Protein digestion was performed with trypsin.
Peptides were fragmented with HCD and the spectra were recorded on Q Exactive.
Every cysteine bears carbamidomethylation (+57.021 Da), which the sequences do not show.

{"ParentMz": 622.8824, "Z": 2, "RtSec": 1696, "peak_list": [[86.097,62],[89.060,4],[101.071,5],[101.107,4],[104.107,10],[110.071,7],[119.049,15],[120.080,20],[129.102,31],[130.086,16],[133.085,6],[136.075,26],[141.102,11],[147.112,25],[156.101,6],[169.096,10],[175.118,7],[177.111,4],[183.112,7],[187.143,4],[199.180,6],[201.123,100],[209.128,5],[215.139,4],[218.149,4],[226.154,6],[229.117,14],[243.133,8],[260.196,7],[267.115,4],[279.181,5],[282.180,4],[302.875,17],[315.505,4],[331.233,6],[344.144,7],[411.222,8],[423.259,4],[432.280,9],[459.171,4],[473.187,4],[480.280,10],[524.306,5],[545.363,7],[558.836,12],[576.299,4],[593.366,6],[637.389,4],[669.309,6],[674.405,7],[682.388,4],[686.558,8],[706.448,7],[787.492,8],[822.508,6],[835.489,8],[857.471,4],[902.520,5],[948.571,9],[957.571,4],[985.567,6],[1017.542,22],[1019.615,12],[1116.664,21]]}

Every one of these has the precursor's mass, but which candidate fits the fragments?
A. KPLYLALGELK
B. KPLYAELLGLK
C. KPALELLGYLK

C, sequence KPALELLGYLK.

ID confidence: secure
Fragment ions: Imm-L/I = 86.097, a_1 = 101.107, y_1-H2O = 129.102, y_1-NH3 = 130.086, Imm-Y = 136.075, y_1 = 147.112, b_2-NH3 = 209.128, b_2 = 226.154, y_2 = 260.196, b_3-H2O = 279.181, internal-PAL = 282.180, internal-PALE = 411.222, y_3 = 423.259, y_4 = 480.280, internal-PALEL = 524.306, y_10++ = 558.836, y_5 = 593.366, internal-PALELL = 637.389, y_6 = 706.448, b_8 = 822.508, y_7 = 835.489, y_8 = 948.571, a_9 = 957.571, b_9 = 985.567, y_9 = 1019.615, y_10 = 1116.664